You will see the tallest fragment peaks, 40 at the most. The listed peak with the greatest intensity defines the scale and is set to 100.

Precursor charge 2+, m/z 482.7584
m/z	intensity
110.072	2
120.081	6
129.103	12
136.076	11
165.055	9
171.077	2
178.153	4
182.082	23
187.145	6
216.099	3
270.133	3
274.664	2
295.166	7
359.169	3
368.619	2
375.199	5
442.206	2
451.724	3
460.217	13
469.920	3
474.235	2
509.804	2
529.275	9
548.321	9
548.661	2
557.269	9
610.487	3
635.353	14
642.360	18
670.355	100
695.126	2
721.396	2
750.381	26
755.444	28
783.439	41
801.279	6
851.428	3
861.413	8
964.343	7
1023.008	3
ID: LTSDPRLY [favoured, 80%]; LTDSPRLY [outside chance, 10%]; RSDTPLIY [outside chance, 5%]
Neutral mass: 963.502 Da
Identified fragments (first sequence):
- immonium Y, 136.076
- y1, 182.082
- a2, 187.145
- y4++, 274.664
- y2, 295.166
- y4, 548.321
- a6, 642.360
- b6, 670.355
- y6, 750.381
- a7, 755.444
- b7, 783.439
- y7, 851.428

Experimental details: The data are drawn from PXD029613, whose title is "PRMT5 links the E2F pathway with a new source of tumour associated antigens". Sampled organism(s): Homo sapiens. Recorded for this sample: strain: HCT116; material: colon cancer cells. Sample preparation did not include digestion with a protease. Recorded on Orbitrap Fusion Lumos.